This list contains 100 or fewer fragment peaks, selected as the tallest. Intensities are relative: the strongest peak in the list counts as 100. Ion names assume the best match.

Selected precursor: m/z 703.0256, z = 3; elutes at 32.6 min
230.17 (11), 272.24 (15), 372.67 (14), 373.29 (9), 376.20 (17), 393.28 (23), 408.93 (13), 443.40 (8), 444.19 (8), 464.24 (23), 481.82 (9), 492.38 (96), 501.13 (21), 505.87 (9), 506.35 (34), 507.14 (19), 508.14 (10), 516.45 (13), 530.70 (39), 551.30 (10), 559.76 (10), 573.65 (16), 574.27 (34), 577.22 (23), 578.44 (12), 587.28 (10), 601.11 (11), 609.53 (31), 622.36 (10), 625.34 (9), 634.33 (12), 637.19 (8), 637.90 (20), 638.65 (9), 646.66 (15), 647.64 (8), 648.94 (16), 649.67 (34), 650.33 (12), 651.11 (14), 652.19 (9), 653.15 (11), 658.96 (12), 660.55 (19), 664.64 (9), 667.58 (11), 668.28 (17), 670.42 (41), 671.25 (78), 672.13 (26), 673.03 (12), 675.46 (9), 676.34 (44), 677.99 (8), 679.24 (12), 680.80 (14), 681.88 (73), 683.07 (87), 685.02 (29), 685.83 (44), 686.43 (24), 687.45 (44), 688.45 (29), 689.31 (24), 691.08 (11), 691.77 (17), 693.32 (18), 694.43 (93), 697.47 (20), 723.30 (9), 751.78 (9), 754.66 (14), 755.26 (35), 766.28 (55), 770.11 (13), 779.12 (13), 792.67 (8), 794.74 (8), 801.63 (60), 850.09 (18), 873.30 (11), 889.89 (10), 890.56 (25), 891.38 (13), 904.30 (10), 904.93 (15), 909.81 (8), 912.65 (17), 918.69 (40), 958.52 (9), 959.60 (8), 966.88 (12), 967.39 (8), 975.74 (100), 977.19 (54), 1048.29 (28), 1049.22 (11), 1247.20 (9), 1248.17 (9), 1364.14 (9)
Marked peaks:
  272.24 y2
  506.35 y4
  530.70 b6^2
  574.27 b7^2
  577.22 y5
  609.53 b8^2
  637.90 b9^2
  687.45 y6-H2O
  766.28 b11^2
  801.63 b12^2
  850.09 b13^2
  890.56 y8
  891.38 y8 isotope
  918.69 b14^2
Ranked matches:
#1 (+229.16)-TRQEWESAGQQAPHPR (confidence 99%)
Modifications: a TMT 6/10/11-plex tag on the N-terminus
Chemical formula: C87[13C]4H140N29[15N]O28
Share of listed intensity explained: 20%
Bonds covered: 8 of 15
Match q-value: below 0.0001
From protein: Drebrin-like protein (Dbnl, Q62418)
Precursor neutral mass: 2106.055 Da
Order not fixed by the main ion series: T1-E6, P15-R16

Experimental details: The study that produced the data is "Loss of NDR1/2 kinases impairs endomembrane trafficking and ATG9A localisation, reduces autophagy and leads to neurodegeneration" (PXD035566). The sample originates from Mus musculus. Conditions of this sample: strain: C57BL/6J background; material: hippocampus; time: postnatal day 20; extract: total proteome (phospho-enrichment flow-through), high-pH reversed-phase fraction; tmt mix: 5 control and 5 Ndr1/2 double knockout hippocampi; fraction: high-pH fraction 4. Cleaved with trypsin. Fragment spectra were generated by CID and measured on Orbitrap Eclipse. Fragment m/z values are accurate only to about 0.5.